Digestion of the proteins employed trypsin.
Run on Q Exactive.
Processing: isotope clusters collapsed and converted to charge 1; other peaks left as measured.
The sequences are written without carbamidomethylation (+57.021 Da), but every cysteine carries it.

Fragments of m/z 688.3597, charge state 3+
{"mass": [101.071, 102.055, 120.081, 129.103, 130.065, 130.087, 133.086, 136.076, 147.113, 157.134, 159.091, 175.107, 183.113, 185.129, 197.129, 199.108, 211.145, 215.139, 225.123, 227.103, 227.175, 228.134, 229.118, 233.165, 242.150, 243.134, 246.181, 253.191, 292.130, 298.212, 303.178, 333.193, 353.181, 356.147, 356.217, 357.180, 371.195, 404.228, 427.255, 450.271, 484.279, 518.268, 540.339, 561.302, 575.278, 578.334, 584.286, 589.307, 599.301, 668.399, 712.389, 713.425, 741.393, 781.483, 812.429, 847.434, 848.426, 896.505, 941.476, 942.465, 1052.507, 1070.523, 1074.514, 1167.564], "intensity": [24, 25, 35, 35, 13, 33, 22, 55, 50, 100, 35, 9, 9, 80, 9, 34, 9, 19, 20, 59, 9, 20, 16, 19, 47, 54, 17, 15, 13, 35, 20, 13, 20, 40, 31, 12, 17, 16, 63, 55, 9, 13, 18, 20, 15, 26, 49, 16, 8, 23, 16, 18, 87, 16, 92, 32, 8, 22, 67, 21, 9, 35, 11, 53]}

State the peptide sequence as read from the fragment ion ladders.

Neutral mass 2062.057 Da (precursor m/z 688.3597, 3+).

y series, C-terminal end first, starting from the mass of water plus a proton (19.018):
y1 147.113: +128.095 = K
y2 246.181: +99.068 = V
y4 450.271: +204.090 = a mass that would fit F + G
y5 578.334: +128.063 = Q
y6 741.393: +163.059 = Y
y7 812.429: +71.036 = A
y8 941.476: +129.047 = E
y9 1070.523: +129.047 = E
y10 1167.564: +97.041 = P
Spacing between the final y ion and MH+: 895.50 = an unassigned stretch

The b series goes from the N-terminus, and its starting value is a proton (1.007):
b2 185.129: +184.122 = a mass that would fit A + L/I
b3 298.212: +113.083 = L/I
b4 427.255: +129.043 = E
b5 540.339: +113.084 = L/I
b6 668.399: +128.060 = Q
b7 781.483: +113.084 = L/I
b8 896.505: +115.022 = D

These singly charged ions give only part of the sequence: {184.122}LELQLDPEEAYQ{204.090}VK. Mass does not tell L from I, so L stands for either.

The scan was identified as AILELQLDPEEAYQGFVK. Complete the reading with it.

The gap of 184.122 is AI, calculated 184.121.
The gap of 204.090 is GF, calculated 204.090.
Total: 2062.062 Da calculated, 2062.057 Da from the precursor.

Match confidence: 0.99
Peak annotations:
147.11,y_1
246.18,y_2
197.13,y_3 2+
450.27,y_4
578.33,y_5
741.39,y_6
371.20,y_6 2+
812.43,y_7
941.48,y_8
1070.52,y_9
1167.56,y_10
584.29,y_10 2+
185.13,b_2
298.21,b_3
427.26,b_4
540.34,b_5
668.40,b_6
781.48,b_7
896.51,b_8
129.10,y_1-H2O
130.09,y_1-NH3
561.30,y_5-NH3
1052.51,y_9-H2O
575.28,y_10-H2O 2+
157.13,a_2
199.11,internal PE-CO
215.14,internal LE-CO
225.12,internal LE-H2O
227.10,internal PE
227.18,internal IL
229.12,internal LD
242.15,internal LQ
243.13,internal LE
292.13,internal YQ
356.15,internal PEE
356.22,internal ILE
357.18,internal QLD
484.28,internal LELQ
101.07,Imm-Q
102.06,Imm-E
120.08,Imm-F
136.08,Imm-Y